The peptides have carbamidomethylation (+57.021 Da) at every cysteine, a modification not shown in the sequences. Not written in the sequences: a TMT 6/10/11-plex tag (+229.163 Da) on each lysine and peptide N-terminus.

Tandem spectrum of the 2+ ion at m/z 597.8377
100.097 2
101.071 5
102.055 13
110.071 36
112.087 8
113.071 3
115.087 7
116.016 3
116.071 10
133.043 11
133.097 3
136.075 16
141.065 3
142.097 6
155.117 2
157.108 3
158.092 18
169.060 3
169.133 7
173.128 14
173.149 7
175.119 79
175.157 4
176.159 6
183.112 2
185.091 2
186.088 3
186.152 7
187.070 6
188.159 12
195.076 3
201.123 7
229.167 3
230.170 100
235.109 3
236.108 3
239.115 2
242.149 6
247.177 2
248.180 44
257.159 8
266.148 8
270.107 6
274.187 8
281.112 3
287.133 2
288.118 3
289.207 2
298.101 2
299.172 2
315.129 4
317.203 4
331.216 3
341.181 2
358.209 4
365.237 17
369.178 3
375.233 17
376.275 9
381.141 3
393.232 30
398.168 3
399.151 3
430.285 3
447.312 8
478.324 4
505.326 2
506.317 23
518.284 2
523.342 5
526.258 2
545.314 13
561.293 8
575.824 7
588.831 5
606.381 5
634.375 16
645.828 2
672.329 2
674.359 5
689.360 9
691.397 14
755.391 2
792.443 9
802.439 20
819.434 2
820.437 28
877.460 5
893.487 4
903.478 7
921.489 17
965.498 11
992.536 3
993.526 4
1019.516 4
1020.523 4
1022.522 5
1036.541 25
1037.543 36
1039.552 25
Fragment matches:
- cleaved tag, 230.170
- y1, 175.119
- b1, 393.232
- b5, 820.437
- b2, 506.317
- y7, 802.439
- y1-17, 158.092
- a1, 365.237
- y3, 375.233
- b6, 921.489
- b3, 634.375
- imm. Y, 136.075
- b4, 691.397
- imm. E, 102.055
- y6, 689.360
- a5, 792.443
- imm. R-17, 112.087
- y2, 274.187
- y2-17, 257.159
- y5, 561.293
- b6-18, 903.478
- internal GET-18, 270.107
- p-18^2+, 588.831
- a3, 606.381
- imm. Q, 101.071
- a6, 893.487
- y3-17, 358.209
- a2, 478.324
- internal QGE, 315.129
- internal GET, 288.118
- y1-18, 157.108
- internal LQG, 299.172
- y6-17, 672.329
Shortlist:
1. YLQGETVR, confident
Formula: C50[13C]4H88N13[15N]O16 | Monoisotopic mass: 1193.6607 Da | Precursor mass error: +0.1 ppm | Intensity explained: 53% | Order not shown by the fragments: none

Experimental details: Biological source: Bos taurus. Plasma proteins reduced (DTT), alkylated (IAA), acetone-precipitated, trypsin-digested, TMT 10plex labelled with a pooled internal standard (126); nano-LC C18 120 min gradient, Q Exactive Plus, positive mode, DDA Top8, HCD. Proteins were digested with trypsin. The mass spectrometer was Q Exactive Plus.